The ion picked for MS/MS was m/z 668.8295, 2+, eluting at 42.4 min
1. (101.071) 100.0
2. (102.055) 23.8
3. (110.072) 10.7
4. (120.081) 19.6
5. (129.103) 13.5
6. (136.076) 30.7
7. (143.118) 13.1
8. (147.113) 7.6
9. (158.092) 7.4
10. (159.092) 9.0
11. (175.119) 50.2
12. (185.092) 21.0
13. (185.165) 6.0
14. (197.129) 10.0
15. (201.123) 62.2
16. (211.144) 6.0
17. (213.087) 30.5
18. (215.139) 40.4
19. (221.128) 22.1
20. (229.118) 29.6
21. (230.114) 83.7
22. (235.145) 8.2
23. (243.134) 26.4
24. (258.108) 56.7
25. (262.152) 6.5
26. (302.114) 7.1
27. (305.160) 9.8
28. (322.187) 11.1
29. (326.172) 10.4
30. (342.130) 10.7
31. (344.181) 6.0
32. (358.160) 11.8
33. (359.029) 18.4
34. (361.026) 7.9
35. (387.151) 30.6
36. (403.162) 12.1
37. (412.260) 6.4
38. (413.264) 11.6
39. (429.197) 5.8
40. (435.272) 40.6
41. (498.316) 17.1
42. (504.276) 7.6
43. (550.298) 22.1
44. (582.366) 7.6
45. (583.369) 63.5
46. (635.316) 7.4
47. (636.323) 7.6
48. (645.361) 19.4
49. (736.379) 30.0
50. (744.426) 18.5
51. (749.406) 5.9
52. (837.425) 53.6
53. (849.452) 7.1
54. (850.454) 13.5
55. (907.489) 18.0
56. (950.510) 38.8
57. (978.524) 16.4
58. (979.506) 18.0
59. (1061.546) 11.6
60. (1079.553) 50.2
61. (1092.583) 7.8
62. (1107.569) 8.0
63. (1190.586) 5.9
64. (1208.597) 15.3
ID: (cam)-AEELTWDIFR
Probability: 0.80
Alternatives: n/a
Precursor neutral mass: 1335.644 Da
What each peak is:
- y_1, 175.12
- y_2, 322.19
- y_3, 435.27
- y_4, 550.30
- y_5, 736.38
- y_6, 837.43
- y_7, 950.51
- y_8, 1079.55
- y_9, 1208.60
- b_2, 258.11
- b_3, 387.15
- y_1-17, 158.09
- y_2-17, 305.16
- y_8-18, 1061.55
- y_9-18, 1190.59
- a_1, 101.07
- a_2, 230.11
- internal LT-18, 197.13
- internal DI-28, 201.12
- internal LT, 215.14
- internal DI, 229.12
- internal EL, 243.13
- internal WD, 302.11
- internal ELT-18, 326.17
- internal ELT, 344.18
- internal TWD, 403.16
- Imm-E, 102.06
- Imm-F, 120.08
- Imm-W, 159.09

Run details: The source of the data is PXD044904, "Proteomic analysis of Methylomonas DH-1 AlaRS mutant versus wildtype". Species: Methylomonas sp. The study asks why a single-point mutation (L219M) in alanyl-tRNA synthetase raises lactate tolerance in the methanotroph Methylomonas sp. DH-1. Whole-cell proteomes of strains carrying wild-type AlaRS or AlaRS L219M were compared under normal growth and lactate stress. The sample: strain: DH-1; material: cells; medium: nitrate mineral salts medium with 20% methane. Digested with trypsin. Mass spectrometer Q Exactive Plus, fragmentation HCD.